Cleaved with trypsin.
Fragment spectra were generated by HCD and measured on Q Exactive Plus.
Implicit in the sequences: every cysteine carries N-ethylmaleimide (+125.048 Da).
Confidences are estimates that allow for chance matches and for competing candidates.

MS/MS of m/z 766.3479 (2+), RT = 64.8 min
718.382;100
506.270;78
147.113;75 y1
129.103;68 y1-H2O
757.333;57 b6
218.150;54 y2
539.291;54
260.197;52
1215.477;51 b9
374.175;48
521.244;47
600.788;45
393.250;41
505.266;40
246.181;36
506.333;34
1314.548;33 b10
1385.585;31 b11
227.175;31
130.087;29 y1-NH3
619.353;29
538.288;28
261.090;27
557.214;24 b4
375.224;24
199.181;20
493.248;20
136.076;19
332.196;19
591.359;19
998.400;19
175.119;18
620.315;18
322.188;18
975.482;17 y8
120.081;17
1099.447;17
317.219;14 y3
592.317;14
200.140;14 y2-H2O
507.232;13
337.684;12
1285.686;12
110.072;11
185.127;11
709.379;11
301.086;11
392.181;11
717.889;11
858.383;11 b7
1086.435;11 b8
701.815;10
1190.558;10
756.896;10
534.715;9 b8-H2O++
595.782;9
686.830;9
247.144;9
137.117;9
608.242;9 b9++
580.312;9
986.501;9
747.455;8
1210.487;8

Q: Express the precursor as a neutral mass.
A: 1530.681 Da, obtained as 2 × (m/z − 1.00728).

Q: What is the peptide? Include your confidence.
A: RGCDVTTCEVAK (prob. 99%)

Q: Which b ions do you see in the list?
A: b4, b6, b7, b8, b9, b10 and b11.